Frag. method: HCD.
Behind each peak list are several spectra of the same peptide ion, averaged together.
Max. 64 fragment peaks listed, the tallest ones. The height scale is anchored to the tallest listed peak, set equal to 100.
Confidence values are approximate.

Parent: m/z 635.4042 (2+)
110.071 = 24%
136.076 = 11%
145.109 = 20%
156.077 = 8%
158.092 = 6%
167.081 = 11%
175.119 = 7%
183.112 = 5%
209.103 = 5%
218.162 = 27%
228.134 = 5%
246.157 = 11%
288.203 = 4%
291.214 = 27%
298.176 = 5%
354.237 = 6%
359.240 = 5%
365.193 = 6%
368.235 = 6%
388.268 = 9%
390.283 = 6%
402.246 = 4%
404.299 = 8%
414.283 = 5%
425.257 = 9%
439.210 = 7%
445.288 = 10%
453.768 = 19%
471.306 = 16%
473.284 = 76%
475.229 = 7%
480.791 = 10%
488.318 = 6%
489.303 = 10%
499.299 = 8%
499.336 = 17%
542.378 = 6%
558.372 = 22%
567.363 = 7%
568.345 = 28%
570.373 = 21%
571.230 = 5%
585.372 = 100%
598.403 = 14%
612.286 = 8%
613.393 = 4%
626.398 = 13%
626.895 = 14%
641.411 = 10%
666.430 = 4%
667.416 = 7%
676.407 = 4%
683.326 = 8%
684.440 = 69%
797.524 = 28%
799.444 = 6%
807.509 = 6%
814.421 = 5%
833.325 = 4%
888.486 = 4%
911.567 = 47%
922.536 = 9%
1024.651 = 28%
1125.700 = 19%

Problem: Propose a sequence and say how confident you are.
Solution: [iTRAQ4plex]-TINIVPSIIR (confident)

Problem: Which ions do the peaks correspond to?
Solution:
- y5, 585.37
- b3, 473.28
- y6, 684.44
- y8, 911.57
- y7, 797.52
- y9, 1024.65
- a1, 218.16
- intact tag, 145.11
- precursor-NH3(2+), 626.90
- precursor-H2O(2+), 626.40
- b1, 246.16
- a3, 445.29
- y5-H2O, 567.36
- y1, 175.12
- y1-NH3, 158.09
- y4, 488.32
- PSI internal, 298.18
- IN internal, 228.13
- b2, 359.24
- y2, 288.20
- y6-H2O, 666.43

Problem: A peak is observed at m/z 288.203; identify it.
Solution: m/z 288.203, ion y2, the last 2 residues (IR), charge 1+.

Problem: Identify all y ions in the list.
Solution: y1, y2, y4, y5, y6, y7, y8 and y9.